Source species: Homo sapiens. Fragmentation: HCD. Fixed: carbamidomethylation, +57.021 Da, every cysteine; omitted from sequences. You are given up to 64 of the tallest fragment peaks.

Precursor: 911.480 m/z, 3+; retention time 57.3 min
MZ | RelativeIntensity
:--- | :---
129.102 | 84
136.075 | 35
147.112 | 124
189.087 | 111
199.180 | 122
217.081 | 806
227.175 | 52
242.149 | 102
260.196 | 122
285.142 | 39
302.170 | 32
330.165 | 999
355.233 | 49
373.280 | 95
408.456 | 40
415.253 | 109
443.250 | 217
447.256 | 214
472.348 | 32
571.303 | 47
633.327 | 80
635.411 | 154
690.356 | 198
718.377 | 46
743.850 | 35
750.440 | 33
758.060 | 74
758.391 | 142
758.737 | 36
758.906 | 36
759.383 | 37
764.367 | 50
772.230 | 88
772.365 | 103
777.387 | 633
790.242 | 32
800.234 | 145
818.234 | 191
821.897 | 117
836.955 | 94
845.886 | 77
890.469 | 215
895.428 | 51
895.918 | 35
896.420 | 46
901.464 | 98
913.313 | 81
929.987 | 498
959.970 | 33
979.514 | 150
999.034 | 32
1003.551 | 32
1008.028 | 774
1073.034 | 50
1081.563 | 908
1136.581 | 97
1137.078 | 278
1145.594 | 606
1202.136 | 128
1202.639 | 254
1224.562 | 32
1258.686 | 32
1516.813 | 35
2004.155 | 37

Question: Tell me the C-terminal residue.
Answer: K = lysine.

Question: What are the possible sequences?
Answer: SELIQFGVGERPQAQENVDYVILK (confidence 0.99)

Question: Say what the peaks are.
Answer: 330.165 [b3], 1081.563 [y19^2+], 217.081 [b2], 1008.028 [y18^2+], 1145.594 [y20^2+], 929.987 [y16^2+], 1137.078 [y20-17^2+], 1202.639 [y10-18], 443.250 [b4], 635.411 [y5], 979.514 [y17^2+], 1202.136 [y21^2+], 147.112 [y1], 199.180 [internal-LI-28], 260.196 [y2], 189.087 [a2], 415.253 [a4], 242.149 [internal-IQ], 901.464 [y15^2+], 1136.581 [y20-18^2+], 373.280 [y3], 836.955 [y14^2+], 129.102 [y1-18], 227.175 [internal-LI], 355.233 [internal-LIQ], 571.303 [b5], 718.377 [b6], 758.906 [y13^2+], 136.075 [imm(Y)], 1516.813 [y13], 750.440 [y6], 302.170 [a3], 999.034 [y18-18^2+], 472.348 [y4], 1258.686 [y22^2+]

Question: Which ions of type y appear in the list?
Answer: y1, y2, y3, y4, y5, y6, y13, y14, y15, y16, y17, y18, y19, y20, y21 and y22.